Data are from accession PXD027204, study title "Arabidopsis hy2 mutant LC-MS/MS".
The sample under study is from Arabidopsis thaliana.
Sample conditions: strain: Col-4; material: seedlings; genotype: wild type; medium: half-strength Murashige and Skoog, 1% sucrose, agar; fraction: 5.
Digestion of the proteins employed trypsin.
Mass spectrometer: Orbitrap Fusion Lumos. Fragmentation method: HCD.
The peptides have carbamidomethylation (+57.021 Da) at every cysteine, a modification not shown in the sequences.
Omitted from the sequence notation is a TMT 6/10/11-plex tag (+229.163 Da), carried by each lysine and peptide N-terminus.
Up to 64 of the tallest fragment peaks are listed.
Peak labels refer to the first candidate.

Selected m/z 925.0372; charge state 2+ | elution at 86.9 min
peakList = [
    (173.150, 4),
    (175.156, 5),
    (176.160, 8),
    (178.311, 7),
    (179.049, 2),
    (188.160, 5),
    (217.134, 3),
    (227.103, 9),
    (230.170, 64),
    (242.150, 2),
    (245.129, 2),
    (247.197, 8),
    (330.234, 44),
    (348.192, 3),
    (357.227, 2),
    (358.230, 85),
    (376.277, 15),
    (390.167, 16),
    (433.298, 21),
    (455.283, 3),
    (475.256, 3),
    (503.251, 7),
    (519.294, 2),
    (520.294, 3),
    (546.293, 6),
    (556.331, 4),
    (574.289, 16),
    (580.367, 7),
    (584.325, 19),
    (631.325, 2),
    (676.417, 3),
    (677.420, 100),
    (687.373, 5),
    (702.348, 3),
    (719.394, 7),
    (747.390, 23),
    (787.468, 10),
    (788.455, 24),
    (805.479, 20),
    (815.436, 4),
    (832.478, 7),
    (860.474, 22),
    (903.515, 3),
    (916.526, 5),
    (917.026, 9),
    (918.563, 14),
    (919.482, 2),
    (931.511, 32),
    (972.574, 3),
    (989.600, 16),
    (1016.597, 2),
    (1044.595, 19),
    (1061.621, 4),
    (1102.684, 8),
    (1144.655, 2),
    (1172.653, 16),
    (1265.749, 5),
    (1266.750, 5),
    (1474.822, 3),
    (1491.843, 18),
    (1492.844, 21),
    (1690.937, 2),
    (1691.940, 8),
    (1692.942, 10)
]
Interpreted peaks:
m/z 376.277: y1
m/z 433.298: y2
m/z 580.367: y3
m/z 677.420: y4
m/z 805.479: y5
m/z 918.563: y6
m/z 989.600: y7
m/z 1102.684: y8
m/z 1265.749: y9
m/z 1491.843: y11
m/z 358.230: b1
m/z 455.283: b2
m/z 584.325: b3
m/z 747.390: b4
m/z 860.474: b5
m/z 931.511: b6
m/z 1044.595: b7
m/z 1172.653: b8
m/z 788.455: y5-NH3
m/z 972.574: y7-NH3
m/z 1474.822: y11-NH3
m/z 330.234: a1
m/z 556.331: a3
m/z 719.394: a4
m/z 832.478: a5
m/z 903.515: a6
m/z 1016.597: a7
m/z 1144.655: a8
m/z 916.526: prec-NH3++
m/z 217.134: internal-PF-CO
m/z 227.103: internal-PE
m/z 242.150: internal-IQ
m/z 245.129: internal-PF
m/z 348.192: internal-YLA
m/z 390.167: internal-PEY
m/z 503.251: internal-PEYL
m/z 574.289: internal-PEYLA
m/z 687.373: internal-PEYLAI
m/z 230.170: cleaved tag
m/z 917.026: prec-NH3++ 13C
m/z 1266.750: y9 13C
m/z 1492.844: y11 13C
Candidate: QPEYLAIQPFGK
Reliability: very high
Calculated mass: 1848.0551 Da
Intensity explained: 87%
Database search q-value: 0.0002
Neutral mass: 1848.060 Da
Stretches of unproven order: none